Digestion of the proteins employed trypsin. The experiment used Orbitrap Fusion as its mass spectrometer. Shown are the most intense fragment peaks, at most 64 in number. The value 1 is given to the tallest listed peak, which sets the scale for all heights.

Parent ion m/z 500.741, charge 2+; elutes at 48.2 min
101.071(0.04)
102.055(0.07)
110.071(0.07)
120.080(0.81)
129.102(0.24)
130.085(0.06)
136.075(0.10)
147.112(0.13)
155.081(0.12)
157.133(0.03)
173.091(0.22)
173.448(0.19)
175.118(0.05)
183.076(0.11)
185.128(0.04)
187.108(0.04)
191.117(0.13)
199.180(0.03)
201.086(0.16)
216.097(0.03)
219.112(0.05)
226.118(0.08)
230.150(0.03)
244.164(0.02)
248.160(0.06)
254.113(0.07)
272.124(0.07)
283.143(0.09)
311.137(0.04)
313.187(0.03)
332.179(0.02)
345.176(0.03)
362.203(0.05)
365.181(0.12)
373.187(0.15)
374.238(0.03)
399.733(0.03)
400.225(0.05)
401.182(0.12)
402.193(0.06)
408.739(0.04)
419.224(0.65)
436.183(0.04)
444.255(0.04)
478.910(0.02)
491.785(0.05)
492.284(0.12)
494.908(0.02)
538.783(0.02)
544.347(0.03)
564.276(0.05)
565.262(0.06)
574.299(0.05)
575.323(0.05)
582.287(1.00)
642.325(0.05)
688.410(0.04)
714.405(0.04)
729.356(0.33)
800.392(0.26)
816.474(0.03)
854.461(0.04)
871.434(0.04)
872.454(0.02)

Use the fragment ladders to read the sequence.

Neutral mass 999.467 Da (precursor m/z 500.741, 2+).

y ions in order from the C-terminus, measured from water plus a proton (19.018):
y1 147.112: +128.094 = K
y2 248.160: +101.048 = T
y3 362.203: +114.043 = N
y4 419.224: +57.021 = G
y5 582.287: +163.063 = Y
y6 729.356: +147.069 = F
y7 800.392: +71.036 = A
y8 871.434: +71.042 = A
Gap between the last y ion and the whole peptide (MH+): 129.04 = E

In the b series, reading runs from the N-terminus and begins at a proton (1.007):
b2 201.086: +200.079 = possibly A + E, or C + P (order not shown)
b3 272.124: +71.038 = A

The spectrum is assigned to EAAFYGNTK, calculated mass 999.466 Da.

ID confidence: confident
Matched peaks: 102.055 a(1), 120.080 F immonium, 129.102 y(1)-H2O, 130.085 y(1)-NH3, 136.075 Y immonium, 147.112 y(1), 173.091 a(2), 183.076 b(2)-H2O, 191.117 int. AF-CO, 201.086 b(2), 216.097 int. NT, 219.112 int. AF, 230.150 y(2)-H2O, 248.160 y(2), 254.113 b(3)-H2O, 272.124 b(3), 283.143 int. FY-CO, 311.137 int. FY, 345.176 y(3)-NH3, 362.203 y(3), 365.181 y(6) 2+, 401.182 b(4)-H2O, 419.224 y(4), 436.183 int. YGNT, 564.276 y(5)-H2O, 565.262 y(5)-NH3, 582.287 y(5), 729.356 y(6), 800.392 y(7), 871.434 y(8)